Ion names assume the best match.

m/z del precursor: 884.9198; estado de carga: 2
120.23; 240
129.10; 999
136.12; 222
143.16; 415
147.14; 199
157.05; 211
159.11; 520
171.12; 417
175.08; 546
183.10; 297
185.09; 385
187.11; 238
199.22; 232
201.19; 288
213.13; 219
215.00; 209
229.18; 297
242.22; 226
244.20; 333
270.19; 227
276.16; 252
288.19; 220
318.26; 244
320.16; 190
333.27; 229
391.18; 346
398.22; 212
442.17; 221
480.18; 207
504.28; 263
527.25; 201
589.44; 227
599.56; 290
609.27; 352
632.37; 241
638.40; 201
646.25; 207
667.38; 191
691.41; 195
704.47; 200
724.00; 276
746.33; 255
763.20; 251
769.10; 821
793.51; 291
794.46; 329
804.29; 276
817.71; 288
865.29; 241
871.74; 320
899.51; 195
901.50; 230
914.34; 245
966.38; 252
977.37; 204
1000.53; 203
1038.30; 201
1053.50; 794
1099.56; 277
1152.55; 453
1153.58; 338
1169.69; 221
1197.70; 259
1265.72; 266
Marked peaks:
imm(F)	120.23
imm(Y)	136.12
y1-H2O	157.05
y1	175.08
a2	201.19
b2	229.18
y2	276.16
b5	504.28
y9^2+	527.25
a6	589.44
y5	609.27
y6	746.33
y8	966.38
y9	1053.50
y10	1152.55
y10 isotope	1153.58
y11	1265.72
Candidate sequences:
1. IDFGALVSGYHSDMTR (confident)
Calculated mass: 1767.8250 Da
Intensity explained: 29%
Bond coverage: 9 of 15
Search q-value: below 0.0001
Protein match: Cytoplasmic peptidase PepQ (pepQ, I7FL25)
Location: 219-234
Observed mass: 1767.825 Da
Order not shown by the fragments: I1-D2, F3-A5, G9-Y10, S12-M14

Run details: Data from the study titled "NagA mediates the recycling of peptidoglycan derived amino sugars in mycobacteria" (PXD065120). The sample material stems from Mycolicibacterium smegmatis. Conditions of this sample: material: whole cells; medium: Middlebrook 7H9; time: mid-exponential phase (OD600 0.8); genotype: wild type. The proteins were cleaved with trypsin. The mass spectrometer was Orbitrap Fusion. Low-resolution MS/MS; allow 0.5 m/z on fragment masses.